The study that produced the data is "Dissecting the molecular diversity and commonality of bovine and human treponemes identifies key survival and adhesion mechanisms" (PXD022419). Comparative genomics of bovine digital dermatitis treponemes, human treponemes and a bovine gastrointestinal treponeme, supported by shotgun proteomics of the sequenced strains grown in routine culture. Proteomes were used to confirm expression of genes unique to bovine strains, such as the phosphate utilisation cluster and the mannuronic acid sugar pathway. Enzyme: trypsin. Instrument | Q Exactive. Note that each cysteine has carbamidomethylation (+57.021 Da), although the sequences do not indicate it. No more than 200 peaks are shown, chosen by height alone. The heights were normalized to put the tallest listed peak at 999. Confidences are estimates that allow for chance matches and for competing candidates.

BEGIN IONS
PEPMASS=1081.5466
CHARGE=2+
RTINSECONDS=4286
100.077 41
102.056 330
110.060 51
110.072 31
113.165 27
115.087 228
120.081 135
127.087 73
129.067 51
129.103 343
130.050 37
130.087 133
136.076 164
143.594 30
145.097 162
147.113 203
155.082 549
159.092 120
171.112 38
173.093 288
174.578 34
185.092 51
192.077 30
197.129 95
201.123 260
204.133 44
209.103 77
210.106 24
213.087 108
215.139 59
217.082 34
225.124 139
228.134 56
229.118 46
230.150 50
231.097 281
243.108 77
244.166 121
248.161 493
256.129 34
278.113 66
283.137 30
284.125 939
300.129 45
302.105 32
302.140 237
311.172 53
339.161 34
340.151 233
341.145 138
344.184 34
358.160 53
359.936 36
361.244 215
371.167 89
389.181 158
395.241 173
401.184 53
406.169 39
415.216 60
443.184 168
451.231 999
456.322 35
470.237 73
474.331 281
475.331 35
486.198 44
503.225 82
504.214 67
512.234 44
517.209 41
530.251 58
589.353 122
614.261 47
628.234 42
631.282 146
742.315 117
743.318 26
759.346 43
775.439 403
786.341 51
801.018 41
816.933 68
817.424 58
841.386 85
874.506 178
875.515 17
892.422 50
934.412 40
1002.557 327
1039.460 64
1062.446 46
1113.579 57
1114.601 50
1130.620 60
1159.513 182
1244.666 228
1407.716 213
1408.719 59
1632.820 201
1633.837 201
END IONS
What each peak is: 147.113 y1, 248.161 y2, 361.244 y3, 474.331 y4, 589.353 y5, 775.439 y6, 874.506 y7, 1002.557 y9, 1130.620 y10, 1244.666 y11, 1407.716 y12, 1632.820 y14, 816.933 y14 2+, 173.093 b2, 302.140 b3, 415.216 b4, 530.251 b5, 129.103 y1-H2O, 130.087 y1-NH3, 230.150 y2-H2O, 456.322 y4-H2O, 1113.579 y10-NH3, 155.082 b2-H2O, 284.125 b3-H2O, 512.234 b5-H2O, 145.097 a2, 129.067 int(GA), 171.112 int(AV), 185.092 int(DP-CO), 197.129 int(LT-H2O), 201.123 int(LD-CO), 213.087 int(DP), 215.139 int(LT), 228.134 int(GAV), 229.118 int(LD), 231.097 int(TE), 243.108 int(NQ), 278.113 int(YN), 300.129 int(NQG), 340.151 int(ELD-H2O), 341.145 int(DPQ), 344.184 int(TEL), 358.160 int(ELD), 371.167 int(NQGA), 389.181 int(PQY), 401.184 int(VWD), 503.225 int(PQYN), 631.282 int(PQYNQ), 102.056 imm E, 136.076 imm Y, 159.092 imm W, 475.331 y4 iso1, 875.515 y7 iso1, 1408.719 y12 iso1, 1633.837 y14 iso1
Possible peptides:
#1 ATELDPQYNQGAVWDLLTK, very strong
Formula: C97H148N24O32 | Theoretical neutral mass: 2161.0691 Da | Precursor mass error: +4.4 ppm | Explained intensity: 70% | Cleavages seen: 15 of 18 | Source protein: Lipoprotein (FUT82_07175, A0A0B7GTN9) | Residues whose order the peaks leave open: A1-T2, P6-Q7, G11-A12